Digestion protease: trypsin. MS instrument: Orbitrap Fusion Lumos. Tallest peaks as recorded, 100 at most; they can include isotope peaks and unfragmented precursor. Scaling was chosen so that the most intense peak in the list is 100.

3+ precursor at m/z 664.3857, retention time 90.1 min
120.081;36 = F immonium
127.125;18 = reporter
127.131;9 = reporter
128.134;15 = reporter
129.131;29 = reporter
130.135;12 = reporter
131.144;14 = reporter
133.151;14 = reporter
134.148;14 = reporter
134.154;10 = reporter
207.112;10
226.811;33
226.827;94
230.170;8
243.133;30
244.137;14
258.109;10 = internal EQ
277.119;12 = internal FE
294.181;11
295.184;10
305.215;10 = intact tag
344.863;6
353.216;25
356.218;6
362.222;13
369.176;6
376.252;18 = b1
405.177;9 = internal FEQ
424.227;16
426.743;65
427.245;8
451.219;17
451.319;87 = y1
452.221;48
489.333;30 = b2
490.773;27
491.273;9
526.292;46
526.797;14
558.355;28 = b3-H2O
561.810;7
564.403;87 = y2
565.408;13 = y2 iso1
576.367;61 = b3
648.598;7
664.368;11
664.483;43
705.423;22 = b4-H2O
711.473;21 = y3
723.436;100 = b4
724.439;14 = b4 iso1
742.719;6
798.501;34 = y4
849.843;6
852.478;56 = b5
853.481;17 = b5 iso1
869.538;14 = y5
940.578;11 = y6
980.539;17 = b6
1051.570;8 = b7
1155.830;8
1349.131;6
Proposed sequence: (+304.21)-AISFEQAAASFLK(+304.21) [secure]
Elemental formula: C80[13C]14H149N17[15N]4O25; Precursor error: -1.6 ppm; Cleavages seen: 12 of 12; Observed mass: 1990.135 Da; Order not shown by the fragments: none